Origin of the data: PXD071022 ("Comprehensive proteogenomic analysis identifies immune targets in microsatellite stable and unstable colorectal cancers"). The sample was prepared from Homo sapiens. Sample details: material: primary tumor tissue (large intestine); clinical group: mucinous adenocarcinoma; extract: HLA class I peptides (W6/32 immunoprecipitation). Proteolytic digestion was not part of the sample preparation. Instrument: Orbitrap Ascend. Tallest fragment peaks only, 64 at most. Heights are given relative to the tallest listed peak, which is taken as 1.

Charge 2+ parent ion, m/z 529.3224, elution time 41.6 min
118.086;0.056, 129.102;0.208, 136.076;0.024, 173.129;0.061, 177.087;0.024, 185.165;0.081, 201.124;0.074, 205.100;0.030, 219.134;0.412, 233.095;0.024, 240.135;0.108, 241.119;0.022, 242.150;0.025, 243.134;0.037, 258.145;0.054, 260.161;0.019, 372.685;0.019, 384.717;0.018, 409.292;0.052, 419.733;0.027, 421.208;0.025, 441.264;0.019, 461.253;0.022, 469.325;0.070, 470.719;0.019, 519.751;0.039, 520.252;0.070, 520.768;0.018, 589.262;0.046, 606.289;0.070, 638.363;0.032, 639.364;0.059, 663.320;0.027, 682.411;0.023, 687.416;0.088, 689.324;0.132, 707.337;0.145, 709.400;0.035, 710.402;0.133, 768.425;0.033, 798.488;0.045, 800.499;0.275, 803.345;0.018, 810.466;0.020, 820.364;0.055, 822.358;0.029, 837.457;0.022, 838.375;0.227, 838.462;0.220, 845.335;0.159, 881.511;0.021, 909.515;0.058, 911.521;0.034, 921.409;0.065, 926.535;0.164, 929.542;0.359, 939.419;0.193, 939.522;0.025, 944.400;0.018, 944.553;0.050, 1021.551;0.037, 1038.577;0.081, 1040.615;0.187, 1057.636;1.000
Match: KEIARTVQI 99%
Elemental formula: C46H84N14O14
Precursor error: +1.0 ppm
Cleavages seen: 5 of 8
From protein: Tartrate-resistant acid phosphatase type 5 (ACP5, P13686)
Protein's organism: Homo sapiens
Neutral mass: 1056.630 Da
Annotated peaks:
260.161: y2
687.416: y6
800.499: y7
929.542: y8
258.145: b2
798.488: b7
926.535: b8
242.150: y2-H2O
243.134: y2-NH3
240.135: b2-H2O
241.119: b2-NH3
909.515: b8-NH3
1057.636: precursor
Likely co-fragmented peptide: KEYGQTMTV, 2+, precursor 528.76. Ions: y1 118.086, y2 219.134, b3 421.208, b5 606.289, b6 707.337, b7 838.375